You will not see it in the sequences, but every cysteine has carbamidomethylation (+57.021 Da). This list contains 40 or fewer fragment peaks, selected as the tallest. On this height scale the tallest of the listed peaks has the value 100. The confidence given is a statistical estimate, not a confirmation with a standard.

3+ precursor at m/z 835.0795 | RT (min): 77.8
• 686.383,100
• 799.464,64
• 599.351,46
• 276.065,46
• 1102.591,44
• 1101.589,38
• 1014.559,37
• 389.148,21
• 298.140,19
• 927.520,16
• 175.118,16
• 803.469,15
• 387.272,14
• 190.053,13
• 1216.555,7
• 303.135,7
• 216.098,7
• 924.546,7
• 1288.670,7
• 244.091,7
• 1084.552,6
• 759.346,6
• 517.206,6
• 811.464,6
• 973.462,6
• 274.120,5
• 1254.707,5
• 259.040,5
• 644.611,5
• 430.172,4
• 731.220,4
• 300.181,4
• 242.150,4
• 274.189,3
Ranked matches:
#1 DCIQK(+114.04)TLNEWSSQISPDLVR - 0.99
Monoisotopic mass: 2502.2173 Da
Mass error: -0.2 ppm
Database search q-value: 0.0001
From protein: Glutamate--cysteine ligase regulatory subunit (Gclm, O09172)
Protein's organism: Mus musculus
Neutral mass: 2502.217 Da
Stretches of unproven order: D1-C2, T6-E9, P16-D17
Peak assignments: 175.118: y1 +R, 274.189: y2 +V, 387.272: y3 +L, 599.351: y5 +PD, 300.181: y5++, 686.383: y6 +S, 799.464: y7 +I, 927.520: y8 +Q, 1014.559: y9 +S, 1101.589: y10 +S, 276.065: b2 +DC, 389.148: b3 +I, 517.206: b4 +Q, 759.346: b5 +K(+114.04), 1216.555: b9, 1084.552: y10-NH3, 216.098: int(SQ), 242.150: int(IQ), 244.091: int(NE), 274.120: int(CI), 430.172: int(NEW), 1102.591: y10 iso1

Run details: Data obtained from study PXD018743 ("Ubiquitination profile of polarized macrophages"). Sample organism: Mus musculus. Digestion enzyme: trypsin. MS2 spectra: HCD, acquired on Q Exactive.